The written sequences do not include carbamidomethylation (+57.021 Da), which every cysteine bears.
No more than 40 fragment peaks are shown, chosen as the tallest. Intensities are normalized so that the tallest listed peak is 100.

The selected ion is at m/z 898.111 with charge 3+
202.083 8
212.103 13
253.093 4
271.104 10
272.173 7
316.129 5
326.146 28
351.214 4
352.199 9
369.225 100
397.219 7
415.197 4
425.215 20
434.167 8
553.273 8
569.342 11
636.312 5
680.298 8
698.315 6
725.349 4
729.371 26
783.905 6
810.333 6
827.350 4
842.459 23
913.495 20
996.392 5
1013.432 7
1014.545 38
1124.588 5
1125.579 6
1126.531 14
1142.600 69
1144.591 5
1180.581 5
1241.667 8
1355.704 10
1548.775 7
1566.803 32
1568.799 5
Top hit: NSSYFVEWIPNNVQTALCSIPPR (99%)
Modified residues: only the fixed ones
Calculated monoisotopic mass: 2691.3115 Da
Intensity explained: 93%
Backbone bonds with an ion: 15 of 22
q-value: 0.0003
Order not fixed by the main ion series: N1-S2, S3-V6, P10-N11, S19-I20, P22-R23
Explained peaks:
- 369.225: y3
- 1142.600: y10
- 1014.545: y9
- 1566.803: y14
- 326.146: PNN internal
- 729.371: y6
- 842.459: y7
- 913.495: y8
- 425.215: PNNV internal
- 1126.531: b9
- 212.103: PN internal
- 569.342: y5
- 271.104: b3-H2O
- 1355.704: y12
- 352.199: y3-NH3
- 680.298: b6-H2O
- 202.083: b2
- 553.273: PNNVQ internal
- 434.167: b4-H2O
- 1241.667: y11
- 1013.432: b8
- 272.173: y2
- 1548.775: y14-H2O
- 783.905: y14^2
- 698.315: b6
- 1125.579: y10-NH3
- 810.333: b7-NH3
- 1124.588: y10-H2O
- 316.129: EW internal
- 351.214: y3-H2O
- 415.197: VEW internal
- 827.350: b7

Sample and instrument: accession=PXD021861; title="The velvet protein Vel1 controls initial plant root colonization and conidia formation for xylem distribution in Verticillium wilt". The sample was prepared from Verticillium dahliae JR2. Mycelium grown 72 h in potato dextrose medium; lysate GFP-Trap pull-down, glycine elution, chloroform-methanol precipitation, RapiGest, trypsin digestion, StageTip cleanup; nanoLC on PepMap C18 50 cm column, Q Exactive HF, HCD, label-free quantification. Sample conditions: strain: JR2; material: mycelium; medium: potato dextrose medium; time: 72 h growth; extract: GFP-Trap affinity pull-down. The protease here was trypsin. The data come from Q Exactive HF. Fragments with a clear isotope pattern were recalculated as singly charged ions.